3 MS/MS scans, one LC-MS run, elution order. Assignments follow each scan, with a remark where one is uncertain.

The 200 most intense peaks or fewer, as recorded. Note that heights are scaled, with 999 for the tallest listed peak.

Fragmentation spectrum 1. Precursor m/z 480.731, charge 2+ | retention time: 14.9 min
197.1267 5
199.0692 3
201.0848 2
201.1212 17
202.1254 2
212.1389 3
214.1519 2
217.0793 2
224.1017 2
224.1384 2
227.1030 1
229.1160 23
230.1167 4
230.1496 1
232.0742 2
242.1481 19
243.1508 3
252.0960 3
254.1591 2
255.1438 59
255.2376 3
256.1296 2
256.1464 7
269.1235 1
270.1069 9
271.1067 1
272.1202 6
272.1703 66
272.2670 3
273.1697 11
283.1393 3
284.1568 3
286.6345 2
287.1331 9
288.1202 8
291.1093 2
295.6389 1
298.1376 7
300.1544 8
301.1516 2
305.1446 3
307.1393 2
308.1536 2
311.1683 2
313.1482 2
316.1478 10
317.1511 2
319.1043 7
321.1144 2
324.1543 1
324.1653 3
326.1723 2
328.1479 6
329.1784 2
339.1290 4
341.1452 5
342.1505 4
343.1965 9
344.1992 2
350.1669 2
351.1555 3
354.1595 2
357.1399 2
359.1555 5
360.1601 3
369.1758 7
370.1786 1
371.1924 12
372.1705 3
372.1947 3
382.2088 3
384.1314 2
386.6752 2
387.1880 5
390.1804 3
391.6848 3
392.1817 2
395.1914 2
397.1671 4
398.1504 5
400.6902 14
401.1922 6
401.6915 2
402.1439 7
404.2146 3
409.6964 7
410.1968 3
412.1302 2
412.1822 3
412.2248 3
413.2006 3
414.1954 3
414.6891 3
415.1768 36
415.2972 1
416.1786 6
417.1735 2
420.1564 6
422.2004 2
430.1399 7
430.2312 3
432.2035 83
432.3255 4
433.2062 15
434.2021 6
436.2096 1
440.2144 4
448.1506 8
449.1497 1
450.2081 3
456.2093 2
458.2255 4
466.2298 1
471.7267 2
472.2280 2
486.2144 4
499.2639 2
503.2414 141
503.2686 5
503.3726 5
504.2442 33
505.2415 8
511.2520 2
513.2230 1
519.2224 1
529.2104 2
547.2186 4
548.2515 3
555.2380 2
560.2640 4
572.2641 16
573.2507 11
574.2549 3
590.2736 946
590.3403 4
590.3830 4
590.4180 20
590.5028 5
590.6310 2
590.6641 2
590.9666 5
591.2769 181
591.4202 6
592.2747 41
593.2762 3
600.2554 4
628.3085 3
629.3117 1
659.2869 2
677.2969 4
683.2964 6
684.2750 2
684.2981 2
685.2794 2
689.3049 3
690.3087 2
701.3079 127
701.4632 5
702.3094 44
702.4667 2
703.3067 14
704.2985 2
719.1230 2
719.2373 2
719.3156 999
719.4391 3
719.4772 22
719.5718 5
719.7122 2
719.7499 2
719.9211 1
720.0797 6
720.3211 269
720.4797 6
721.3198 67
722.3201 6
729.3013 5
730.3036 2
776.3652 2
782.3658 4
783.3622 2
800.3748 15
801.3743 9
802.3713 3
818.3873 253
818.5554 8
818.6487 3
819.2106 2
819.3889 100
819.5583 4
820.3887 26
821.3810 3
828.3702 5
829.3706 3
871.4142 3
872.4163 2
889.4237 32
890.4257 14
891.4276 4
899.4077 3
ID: no confident match

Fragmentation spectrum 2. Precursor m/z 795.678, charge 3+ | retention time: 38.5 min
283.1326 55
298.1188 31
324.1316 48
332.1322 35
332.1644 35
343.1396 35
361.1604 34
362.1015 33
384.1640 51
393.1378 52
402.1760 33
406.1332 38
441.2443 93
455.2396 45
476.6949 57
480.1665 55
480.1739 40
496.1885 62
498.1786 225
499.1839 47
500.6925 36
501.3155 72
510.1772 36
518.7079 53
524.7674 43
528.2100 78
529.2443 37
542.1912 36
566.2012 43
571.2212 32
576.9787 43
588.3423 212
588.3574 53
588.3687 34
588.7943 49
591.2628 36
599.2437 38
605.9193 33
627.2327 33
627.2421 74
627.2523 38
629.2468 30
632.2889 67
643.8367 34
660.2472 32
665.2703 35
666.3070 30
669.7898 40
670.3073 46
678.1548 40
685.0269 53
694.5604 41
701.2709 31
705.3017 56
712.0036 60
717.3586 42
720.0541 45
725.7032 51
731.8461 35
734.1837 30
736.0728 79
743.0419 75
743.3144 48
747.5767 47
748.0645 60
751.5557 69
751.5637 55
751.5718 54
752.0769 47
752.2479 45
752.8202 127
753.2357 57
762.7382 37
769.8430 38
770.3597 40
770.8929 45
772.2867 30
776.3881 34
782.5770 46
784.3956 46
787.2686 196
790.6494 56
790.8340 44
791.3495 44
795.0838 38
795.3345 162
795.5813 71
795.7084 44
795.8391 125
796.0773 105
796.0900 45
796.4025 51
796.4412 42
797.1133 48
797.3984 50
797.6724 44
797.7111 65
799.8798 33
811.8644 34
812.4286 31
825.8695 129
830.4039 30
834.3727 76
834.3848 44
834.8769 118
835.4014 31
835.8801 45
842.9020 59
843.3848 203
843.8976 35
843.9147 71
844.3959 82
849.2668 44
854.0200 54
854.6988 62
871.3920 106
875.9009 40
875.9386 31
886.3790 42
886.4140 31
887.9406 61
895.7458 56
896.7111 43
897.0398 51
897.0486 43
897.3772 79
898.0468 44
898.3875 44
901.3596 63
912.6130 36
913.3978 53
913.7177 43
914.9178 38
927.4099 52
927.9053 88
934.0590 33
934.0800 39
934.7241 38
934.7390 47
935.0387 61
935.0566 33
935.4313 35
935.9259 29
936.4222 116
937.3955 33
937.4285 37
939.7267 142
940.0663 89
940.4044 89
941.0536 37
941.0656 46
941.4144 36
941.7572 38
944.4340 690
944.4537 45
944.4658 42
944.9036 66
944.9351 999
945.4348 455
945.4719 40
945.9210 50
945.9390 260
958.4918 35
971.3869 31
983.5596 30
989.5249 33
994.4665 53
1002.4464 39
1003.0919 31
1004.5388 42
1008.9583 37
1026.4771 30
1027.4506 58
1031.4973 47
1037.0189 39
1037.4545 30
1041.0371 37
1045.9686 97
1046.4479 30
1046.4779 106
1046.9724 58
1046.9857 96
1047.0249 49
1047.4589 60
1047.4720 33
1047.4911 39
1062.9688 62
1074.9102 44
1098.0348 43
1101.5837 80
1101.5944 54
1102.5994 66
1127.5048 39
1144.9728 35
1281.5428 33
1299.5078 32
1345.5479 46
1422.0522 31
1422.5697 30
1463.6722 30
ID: unassigned

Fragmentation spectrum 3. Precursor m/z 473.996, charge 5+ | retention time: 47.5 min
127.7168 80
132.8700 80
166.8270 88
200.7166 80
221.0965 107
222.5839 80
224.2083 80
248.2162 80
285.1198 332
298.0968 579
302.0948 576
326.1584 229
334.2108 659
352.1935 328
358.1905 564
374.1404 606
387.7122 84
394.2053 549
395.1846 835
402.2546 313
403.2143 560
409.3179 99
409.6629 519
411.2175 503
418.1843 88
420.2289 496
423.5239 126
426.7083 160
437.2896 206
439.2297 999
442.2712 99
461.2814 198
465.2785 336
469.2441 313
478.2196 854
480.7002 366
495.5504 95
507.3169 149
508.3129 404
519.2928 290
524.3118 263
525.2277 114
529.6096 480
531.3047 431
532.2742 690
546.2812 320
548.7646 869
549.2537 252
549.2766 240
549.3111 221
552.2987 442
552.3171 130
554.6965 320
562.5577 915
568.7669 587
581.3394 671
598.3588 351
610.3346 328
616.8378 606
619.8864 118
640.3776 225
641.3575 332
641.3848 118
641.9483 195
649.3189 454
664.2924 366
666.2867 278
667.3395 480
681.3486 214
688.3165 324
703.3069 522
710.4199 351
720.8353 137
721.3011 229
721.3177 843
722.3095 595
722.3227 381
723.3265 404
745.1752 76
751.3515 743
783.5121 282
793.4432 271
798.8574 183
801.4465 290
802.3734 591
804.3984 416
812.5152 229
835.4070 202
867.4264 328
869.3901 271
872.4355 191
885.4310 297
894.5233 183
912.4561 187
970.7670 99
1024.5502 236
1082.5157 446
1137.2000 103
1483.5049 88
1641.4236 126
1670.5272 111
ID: none found
A peptide near this m/z would explain some peaks: SLHTLFGDELC(cam)K/3 at m/z 473.90, with y3 at 420.2289; b4 at 439.2297; b5 at 552.3171; y5 at 664.2924; y6 at 721.3177; y9 at 1082.5157

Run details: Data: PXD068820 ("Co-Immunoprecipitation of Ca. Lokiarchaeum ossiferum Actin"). Sample from Candidatus Lokiarchaeum ossiferum. Sample details: material: formaldehyde-crosslinked cell lysate; treatment: IgG beads (control); extract: immunoprecipitation, on-bead digest. The sample was digested using trypsin. Recorded on timsTOF HT.